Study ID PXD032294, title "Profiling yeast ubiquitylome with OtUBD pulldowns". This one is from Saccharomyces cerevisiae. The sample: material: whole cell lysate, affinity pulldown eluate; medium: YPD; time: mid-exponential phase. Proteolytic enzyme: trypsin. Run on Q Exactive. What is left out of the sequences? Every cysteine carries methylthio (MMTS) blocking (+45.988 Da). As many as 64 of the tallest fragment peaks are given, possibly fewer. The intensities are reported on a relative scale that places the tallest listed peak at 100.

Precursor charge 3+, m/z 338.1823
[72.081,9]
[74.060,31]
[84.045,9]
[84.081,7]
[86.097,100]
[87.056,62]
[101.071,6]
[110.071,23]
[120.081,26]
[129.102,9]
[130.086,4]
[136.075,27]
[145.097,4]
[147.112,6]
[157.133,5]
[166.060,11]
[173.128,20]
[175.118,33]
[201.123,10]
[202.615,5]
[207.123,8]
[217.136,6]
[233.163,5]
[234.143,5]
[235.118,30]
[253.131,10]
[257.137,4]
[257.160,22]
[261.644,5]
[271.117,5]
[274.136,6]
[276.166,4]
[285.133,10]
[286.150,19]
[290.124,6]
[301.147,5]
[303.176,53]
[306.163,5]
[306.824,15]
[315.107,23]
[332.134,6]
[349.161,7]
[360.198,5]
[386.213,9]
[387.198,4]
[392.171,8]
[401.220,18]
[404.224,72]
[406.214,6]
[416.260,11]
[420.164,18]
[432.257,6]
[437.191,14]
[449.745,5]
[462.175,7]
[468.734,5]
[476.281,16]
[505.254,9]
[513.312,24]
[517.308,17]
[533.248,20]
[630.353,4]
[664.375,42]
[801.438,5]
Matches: {"NPHFLTQR": "99%"}
Molecular formula: C45H69N15O12
From protein: Transcriptional activator of sulfur metabolism MET4 (MET4, P32389)
Residues: 196-203
Species: Saccharomyces cerevisiae
Observed mass: 1011.525 Da
Stretches of unproven order: none
Identified fragments: 86.097 is imm. L/I, 404.224 is y3, 87.056 is a1, 303.176 is y2, 664.375 is y5, 175.118 is y1, 74.060 is imm. T, 235.118 is internal PH, 120.081 is imm. F, 110.071 is imm. H, 286.150 is y2-17, 401.220 is y6^2+, 517.308 is y4, 285.133 is internal HF, 386.213 is y3-18, 84.045 is imm. Q-17, 207.123 is internal PH-28, 349.161 is b3, 101.071 is imm. Q, 332.134 is b3-17, 801.438 is y6, 449.745 is y7^2+, 202.615 is y3^2+, 387.198 is y3-17, 257.137 is internal HF-28